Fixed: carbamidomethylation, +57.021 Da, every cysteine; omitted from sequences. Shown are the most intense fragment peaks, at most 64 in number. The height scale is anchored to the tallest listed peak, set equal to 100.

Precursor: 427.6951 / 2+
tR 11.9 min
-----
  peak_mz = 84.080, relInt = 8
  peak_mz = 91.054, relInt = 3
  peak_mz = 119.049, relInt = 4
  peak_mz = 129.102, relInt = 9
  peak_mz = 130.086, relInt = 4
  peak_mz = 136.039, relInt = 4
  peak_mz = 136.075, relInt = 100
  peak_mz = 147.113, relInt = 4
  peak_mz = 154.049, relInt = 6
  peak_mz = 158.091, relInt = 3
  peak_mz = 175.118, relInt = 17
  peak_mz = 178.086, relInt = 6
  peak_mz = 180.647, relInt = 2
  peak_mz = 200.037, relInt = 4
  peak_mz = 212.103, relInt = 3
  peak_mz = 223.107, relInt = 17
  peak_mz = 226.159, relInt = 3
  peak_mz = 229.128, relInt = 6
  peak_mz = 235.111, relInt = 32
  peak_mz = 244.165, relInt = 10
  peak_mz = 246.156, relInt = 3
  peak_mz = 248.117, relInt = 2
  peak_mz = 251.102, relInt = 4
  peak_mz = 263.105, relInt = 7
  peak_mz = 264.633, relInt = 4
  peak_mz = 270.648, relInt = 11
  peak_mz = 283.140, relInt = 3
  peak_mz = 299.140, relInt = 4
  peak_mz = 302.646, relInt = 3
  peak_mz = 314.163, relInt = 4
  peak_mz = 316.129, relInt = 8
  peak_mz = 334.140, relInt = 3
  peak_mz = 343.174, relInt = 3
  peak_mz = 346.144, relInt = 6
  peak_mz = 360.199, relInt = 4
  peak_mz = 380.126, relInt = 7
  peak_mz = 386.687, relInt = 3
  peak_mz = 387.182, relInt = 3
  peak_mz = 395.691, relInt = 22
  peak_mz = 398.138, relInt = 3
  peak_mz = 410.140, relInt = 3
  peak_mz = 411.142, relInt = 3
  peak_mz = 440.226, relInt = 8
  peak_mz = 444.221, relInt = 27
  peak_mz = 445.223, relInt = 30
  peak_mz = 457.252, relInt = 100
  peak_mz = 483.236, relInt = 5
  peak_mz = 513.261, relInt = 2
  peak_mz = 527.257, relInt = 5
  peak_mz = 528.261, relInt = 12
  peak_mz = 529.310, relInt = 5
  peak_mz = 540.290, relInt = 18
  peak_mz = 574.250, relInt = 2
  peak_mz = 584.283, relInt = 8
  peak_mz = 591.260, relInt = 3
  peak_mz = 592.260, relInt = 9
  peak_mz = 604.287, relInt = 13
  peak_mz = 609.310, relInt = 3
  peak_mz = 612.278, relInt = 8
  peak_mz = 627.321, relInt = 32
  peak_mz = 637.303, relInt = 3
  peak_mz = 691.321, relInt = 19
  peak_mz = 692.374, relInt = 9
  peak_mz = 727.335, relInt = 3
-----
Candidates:
  YSM(ox)PNAR - high
Mods: oxidation on M3; Formula: C35H55N11O12S; Precursor mass error: +0.5 ppm; Explained intensity: 56%; Order not fixed by the main ion series: none
Annotation:
ion	m/z
y1 +R	175.118
y2 +A	246.156
y3 +N	360.199
y4 +P	457.252
y4++	229.128
y5 +M(ox)	604.287
y5++	302.646
y6 +S	691.321
b2 +YS	251.102
b3 +M(ox)	398.138
y1-NH3	158.091
y3-NH3	343.174
y4-NH3	440.226
y5-CH4SO	540.290
y5-CH4SO++	270.648
y6-CH4SO	627.321
b3-CH4SO	334.140
b3-H2O	380.126
a2	223.107
internal PN	212.103
internal PNA	283.140
imm Y	136.075

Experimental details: Biological source: Lathyrus oleraceus. Proteins were digested with trypsin. Which instrument? Orbitrap Eclipse.